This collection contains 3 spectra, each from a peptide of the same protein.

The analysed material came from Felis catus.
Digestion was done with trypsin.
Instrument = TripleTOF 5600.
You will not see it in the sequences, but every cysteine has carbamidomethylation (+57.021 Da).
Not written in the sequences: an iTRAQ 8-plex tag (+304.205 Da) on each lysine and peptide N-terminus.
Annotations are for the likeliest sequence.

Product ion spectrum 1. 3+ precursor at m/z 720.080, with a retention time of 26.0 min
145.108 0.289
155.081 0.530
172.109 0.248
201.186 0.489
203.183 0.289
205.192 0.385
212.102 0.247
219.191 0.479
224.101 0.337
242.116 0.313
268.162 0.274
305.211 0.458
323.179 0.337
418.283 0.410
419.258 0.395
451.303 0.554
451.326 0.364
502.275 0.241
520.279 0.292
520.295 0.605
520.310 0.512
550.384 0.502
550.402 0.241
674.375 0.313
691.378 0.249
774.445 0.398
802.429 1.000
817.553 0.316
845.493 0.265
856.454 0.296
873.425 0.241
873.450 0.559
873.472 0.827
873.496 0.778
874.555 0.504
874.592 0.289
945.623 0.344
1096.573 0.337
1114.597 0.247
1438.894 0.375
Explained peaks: 451.326 = y1 +K, 550.384 = y2 +V, 817.553 = y5 +PGL, 874.555 = y6 +G, 419.258 = b2 +GG, 520.310 = b3 +T, 674.375 = b5 +PG, 802.429 = b6 +Q, 873.472 = b7 +A, 1114.597 = b10 +PGS, 856.454 = b7-NH3, 1096.573 = b10-H2O, 774.445 = a6, 212.102 = internal GPG, 242.116 = internal PGS, 305.211 = intact tag
Interpretation: GGTPGQAPGSVAGPGLVK
Match confidence: almost certain

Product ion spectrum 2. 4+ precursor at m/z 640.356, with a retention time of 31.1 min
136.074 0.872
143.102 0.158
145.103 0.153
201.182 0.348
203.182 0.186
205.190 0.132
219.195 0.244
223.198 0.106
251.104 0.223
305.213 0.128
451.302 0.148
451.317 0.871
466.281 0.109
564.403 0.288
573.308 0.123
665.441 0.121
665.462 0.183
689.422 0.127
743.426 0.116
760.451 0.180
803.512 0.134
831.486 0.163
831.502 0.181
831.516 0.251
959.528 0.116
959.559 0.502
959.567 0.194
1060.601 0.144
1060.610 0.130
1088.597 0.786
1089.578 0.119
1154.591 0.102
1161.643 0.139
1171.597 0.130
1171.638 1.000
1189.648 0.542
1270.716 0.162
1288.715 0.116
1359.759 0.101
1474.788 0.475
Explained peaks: 451.317 = y1 +K, 564.403 = y2 +I, 665.441 = y3 +T, 1270.716 = y8, 689.422 = b3 +RVE, 760.451 = b4 +A, 831.502 = b5 +A, 959.559 = b6 +Q, 1088.597 = b7 +E, 1189.648 = b8 +T, 1288.715 = b9 +V, 1359.759 = b10 +A, 1474.788 = b11 +D, 743.426 = b4-NH3, 1171.638 = b8-H2O, 1060.610 = a7, 136.074 = immonium Y, 305.213 = intact tag
Interpretation: RVEAAQETVADYQQTIK
Match confidence: almost certain

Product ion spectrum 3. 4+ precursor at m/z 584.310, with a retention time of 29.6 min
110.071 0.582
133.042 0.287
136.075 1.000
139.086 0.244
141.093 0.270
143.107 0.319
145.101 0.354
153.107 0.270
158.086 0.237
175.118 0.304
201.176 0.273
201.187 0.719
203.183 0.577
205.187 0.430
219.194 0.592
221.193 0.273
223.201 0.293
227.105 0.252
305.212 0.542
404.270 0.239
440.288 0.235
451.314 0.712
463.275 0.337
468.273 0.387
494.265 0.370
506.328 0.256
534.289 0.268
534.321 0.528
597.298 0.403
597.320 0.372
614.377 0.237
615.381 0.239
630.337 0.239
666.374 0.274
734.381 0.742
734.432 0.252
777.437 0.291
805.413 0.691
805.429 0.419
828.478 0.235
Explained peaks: 451.314 = y1 +K, 614.377 = y2 +Y, 828.478 = y4 +DV, 468.273 = b1 +Y, 597.320 = b2 +E, 734.381 = b3 +H, 805.413 = b4 +A, 494.265 = b6-H2O^2, 440.288 = a1, 110.071 = immonium H, 133.042 = immonium C(cam), 136.075 = immonium Y, 305.212 = intact tag
Interpretation: YEHALSQCNVDVYK
Match confidence: almost certain

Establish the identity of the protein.
Dynactin subunit 1 (DCTN1, A0ABI7YC85).

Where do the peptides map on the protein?
RVEAAQETVADYQQTIK (502-518), YEHALSQCNVDVYK (670-683), GGTPGQAPGSVAGPGLVK (1071-1088).

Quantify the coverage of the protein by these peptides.
49 out of 1279 residues (4%).